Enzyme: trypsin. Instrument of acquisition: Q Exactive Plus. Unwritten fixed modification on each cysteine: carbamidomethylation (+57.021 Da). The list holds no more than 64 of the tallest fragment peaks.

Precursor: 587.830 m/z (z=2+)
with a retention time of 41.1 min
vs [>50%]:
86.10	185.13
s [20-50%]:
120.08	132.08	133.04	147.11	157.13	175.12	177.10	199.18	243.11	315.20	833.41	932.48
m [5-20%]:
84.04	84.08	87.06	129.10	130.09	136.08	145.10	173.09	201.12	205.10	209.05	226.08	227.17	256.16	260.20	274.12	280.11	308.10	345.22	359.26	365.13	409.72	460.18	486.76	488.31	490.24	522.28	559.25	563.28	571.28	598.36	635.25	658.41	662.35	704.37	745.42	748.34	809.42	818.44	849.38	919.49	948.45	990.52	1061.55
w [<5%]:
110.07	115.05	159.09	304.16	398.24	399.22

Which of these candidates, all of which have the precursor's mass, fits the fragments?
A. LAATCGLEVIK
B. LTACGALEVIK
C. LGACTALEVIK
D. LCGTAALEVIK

LAATCGLEVIK, option A.

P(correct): 99%
Peak identities:
* 86.10 = imm(L/I)
* 185.13 = b2
* 157.13 = a2
* 133.04 = imm(C(cam))
* 147.11 = y1
* 818.44 = y7
* 658.41 = y6
* 990.52 = y9
* 129.10 = y1-H2O
* 919.49 = y8
* 84.08 = imm(K-NH3)
* 130.09 = y1-NH3
* 260.20 = y2
* 1061.55 = y10
* 256.16 = b3
* 359.26 = y3
* 84.04 = imm(E-H2O)
* 488.31 = y4
* 409.72 = y7(2+)
* 486.76 = y9-H2O(2+)
* 460.18 = int(CGLE)
* 522.28 = y10-H2O(2+)
* 399.22 = int(GLEV)
Another precursor seems to contribute: GFCFVTM(ox)PAK, 2+, precursor 587.28. Ions: b2 205.10, y3 315.20, b3 365.13, y5 563.28, y6 662.35, y7 809.42